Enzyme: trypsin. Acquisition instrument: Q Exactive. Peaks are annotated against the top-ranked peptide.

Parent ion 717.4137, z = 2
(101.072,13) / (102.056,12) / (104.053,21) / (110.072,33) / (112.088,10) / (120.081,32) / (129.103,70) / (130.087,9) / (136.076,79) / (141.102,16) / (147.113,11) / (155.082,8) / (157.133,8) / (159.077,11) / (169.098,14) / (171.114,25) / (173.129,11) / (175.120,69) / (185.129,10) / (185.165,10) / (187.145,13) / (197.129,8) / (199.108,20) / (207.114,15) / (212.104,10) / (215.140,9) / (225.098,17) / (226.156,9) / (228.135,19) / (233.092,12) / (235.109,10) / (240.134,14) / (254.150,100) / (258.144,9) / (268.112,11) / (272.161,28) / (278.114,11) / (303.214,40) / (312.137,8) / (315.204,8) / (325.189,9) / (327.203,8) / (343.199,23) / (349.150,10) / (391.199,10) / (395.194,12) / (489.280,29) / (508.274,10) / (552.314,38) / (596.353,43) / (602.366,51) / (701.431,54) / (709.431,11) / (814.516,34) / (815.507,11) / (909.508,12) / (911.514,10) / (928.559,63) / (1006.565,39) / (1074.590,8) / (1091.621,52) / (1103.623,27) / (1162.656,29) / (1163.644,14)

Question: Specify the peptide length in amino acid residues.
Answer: Its length is 13 residues.

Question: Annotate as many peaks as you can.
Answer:
y1: 175.12
y2: 303.21
y4: 489.28
y5: 602.37
y6: 701.43
y7: 814.52
y8: 928.56
y9: 1091.62
y10: 1162.66
b2: 159.08
b3: 272.16
b4: 343.20
y9-NH3: 1074.59
b3-H2O: 254.15
b4-H2O: 325.19
a4: 315.20
int LA-CO: 157.13
int LG: 171.11
int LA: 185.13
int TL-CO: 187.15
int TL-H2O: 197.13
int AY-CO: 207.11
int TL: 215.14
int NL: 228.14
int AY: 235.11
int EK-H2O: 240.13
int EK: 258.14
int YN: 278.11
int NLV: 327.20
int AYN: 349.15
int YNL: 391.20
imm. E: 102.06
imm. R-NH3: 112.09
imm. Y: 136.08

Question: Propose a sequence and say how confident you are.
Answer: GTLAYNLVLGEKR
Assignment confidence: 99%

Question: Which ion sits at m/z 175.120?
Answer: Peak at m/z 175.120, assigned y1: the last residue (R), charge 1+.